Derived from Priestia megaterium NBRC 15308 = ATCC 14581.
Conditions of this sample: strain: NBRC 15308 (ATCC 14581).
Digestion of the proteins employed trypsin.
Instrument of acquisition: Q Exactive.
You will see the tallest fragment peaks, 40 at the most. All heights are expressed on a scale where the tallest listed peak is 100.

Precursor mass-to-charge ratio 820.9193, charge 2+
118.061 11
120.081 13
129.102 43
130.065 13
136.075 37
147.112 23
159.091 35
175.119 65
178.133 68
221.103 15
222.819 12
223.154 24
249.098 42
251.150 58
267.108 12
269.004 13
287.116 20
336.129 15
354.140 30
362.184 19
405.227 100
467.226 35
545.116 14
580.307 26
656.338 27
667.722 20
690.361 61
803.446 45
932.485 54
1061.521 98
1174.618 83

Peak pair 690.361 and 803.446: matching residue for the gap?
Here the gap is 113.085, a match for leucine or isoleucine (L/I) with its residue mass of 113.084.

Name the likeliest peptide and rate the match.
LSEHLEELGLDMVR
How sure: confident

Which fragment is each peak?
175.119	y1+
405.227	y3+
690.361	y6+
803.446	y7+
932.485	y8+
1061.521	y9+
1174.618	y10+
656.338	y11++
467.226	b4+
580.307	b5+
223.154	HL-CO internal
249.098	EH-H2O internal
251.150	HL internal
267.108	EH internal
336.129	SEH-H2O internal
354.140	SEH internal